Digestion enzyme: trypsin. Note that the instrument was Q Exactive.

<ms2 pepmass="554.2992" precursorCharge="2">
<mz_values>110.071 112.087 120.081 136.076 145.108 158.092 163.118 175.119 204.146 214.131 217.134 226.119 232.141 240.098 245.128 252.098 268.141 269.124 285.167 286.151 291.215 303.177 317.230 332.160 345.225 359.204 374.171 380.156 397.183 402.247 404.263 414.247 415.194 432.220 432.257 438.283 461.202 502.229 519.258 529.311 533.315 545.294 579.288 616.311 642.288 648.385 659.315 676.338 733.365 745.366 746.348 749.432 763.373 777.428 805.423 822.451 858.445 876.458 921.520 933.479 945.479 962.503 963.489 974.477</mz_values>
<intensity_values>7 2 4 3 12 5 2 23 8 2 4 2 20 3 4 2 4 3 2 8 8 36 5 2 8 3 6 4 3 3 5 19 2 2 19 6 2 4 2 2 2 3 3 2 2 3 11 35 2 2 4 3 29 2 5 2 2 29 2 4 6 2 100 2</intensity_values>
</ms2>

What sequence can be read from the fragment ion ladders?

The precursor has m/z 554.2992 and charge 2+, which gives a neutral mass of 1106.584 Da.

y series, read from the C-terminus, beginning at water plus a proton (19.018):
y1 175.119: +156.101 = R
y2 303.177: +128.058 = Q
y3 432.220: +129.043 = E
y4 579.288: +147.068 = F
y5 676.338: +97.050 = P
y6 763.373: +87.035 = S
y7 876.458: +113.085 = L/I
Subtracting the last y ion from MH+: 231.13 = S with the terminal +144.10

The b ladder begins at 1.007 (a proton) and is read from the N-terminus:
b1 232.141: +231.134 = S with the terminal +144.10
b2 345.225: +113.084 = L/I
b3 432.257: +87.032 = S
b4 529.311: +97.054 = P
b6 805.423: +276.112 = possibly E + F (order not shown)
b7 933.479: +128.056 = Q
Remaining mass between the last b ion and MH+ - H2O: 156.10 = R

The peptide in the match is (itraq4)-SLSPFEQR, at 1106.584 Da by calculation. The mass differences alone cannot distinguish L from I.

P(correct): 0.99
Ions assigned: 303.177 y2, 676.338 y5, 763.373 y6, 876.458 y7, 175.119 y1, 232.141 b1, 414.247 b3-H2O, 432.257 b3, 145.108 cleaved tag, 659.315 y5-NH3, 286.151 y2-NH3, 204.146 a1, 345.225 b2, 374.171 internal-PFE, 404.263 a3, 805.423 b6, 158.092 y1-NH3, 317.230 a2, 746.348 y6-NH3, 217.134 internal-PF-CO, 120.081 Imm-F, 933.479 b7, 245.128 internal-PF, 502.229 internal-PFEQ, 579.288 y4, 545.294 prec-H2O(2+), 432.220 y3, 745.366 y6-H2O, 112.087 Imm-R-NH3, 332.160 internal-SPF, 777.428 a6, 858.445 y7-H2O, 461.202 internal-SPFE, 285.167 y2-H2O, 529.311 b4, 415.194 y3-NH3